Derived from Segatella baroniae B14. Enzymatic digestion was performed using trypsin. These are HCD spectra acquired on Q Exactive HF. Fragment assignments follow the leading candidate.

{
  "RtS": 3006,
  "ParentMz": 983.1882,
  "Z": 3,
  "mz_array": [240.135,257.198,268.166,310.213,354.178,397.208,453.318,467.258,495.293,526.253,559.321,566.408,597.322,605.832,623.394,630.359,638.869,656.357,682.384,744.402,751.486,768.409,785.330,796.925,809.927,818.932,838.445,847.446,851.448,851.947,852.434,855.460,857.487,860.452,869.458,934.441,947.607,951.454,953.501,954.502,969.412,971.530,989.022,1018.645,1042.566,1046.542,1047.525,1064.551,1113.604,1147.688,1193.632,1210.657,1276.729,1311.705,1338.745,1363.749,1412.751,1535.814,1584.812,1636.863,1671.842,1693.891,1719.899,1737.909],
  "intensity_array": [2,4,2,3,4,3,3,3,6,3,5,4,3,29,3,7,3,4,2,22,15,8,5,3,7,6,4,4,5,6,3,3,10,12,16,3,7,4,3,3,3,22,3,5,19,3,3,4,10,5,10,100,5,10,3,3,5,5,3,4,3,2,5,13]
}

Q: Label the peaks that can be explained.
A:
y5+: 559.321
y6+ +A: 630.359
y7+ +N: 744.402
y8+ +I: 857.487
y9+ +N: 971.530
y10+ +A: 1042.566
y11+ +A: 1113.604
y12+ +P: 1210.657
y12++: 605.832
y13+ +T: 1311.705
y13++: 656.357
y14+ +T: 1412.751
y16+ +GD: 1584.812
y17+ +S: 1671.842
b2+ +KK: 257.198
b4+ +PV: 453.318
b5+ +L: 566.408
b7+ +GQ: 751.486
b9+ +PV: 947.607
b10+ +A: 1018.645
b11+ +E: 1147.688
b12+ +E: 1276.729
b12++: 638.869
b13++ +S: 682.384
b15+ +GD: 1535.814
b15++: 768.409
b16+ +T: 1636.863
b16++: 818.932
b17+ +T: 1737.909
b17++: 869.458
b19++ +PA: 953.501
b20++ +A: 989.022
y9-NH3+: 954.502
y12-NH3+: 1193.632
y12-NH3++: 597.322
b16-H2O++: 809.927
b17-H2O+: 1719.899
b17-H2O++: 860.452
int(PAA): 240.135
int(PVA): 268.166
int(PVL): 310.213
int(PAAN): 354.178
int(PVAE): 397.208
int(PVLGQ): 495.293
int(PVAEE): 526.253

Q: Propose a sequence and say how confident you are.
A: KKPVLGQPVAEESGDTTPAANINANNAIK
Estimated confidence: 0.99

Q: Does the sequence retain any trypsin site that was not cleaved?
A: 1 in total, after K1.

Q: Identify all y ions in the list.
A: y5, y6, y7, y8, y9, y10, y11, y12, y13, y14, y16 and y17.

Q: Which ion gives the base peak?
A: The m/z 1210.657 peak is y12+, meaning the last 12 residues (PAANINANNAIK), charge 1+.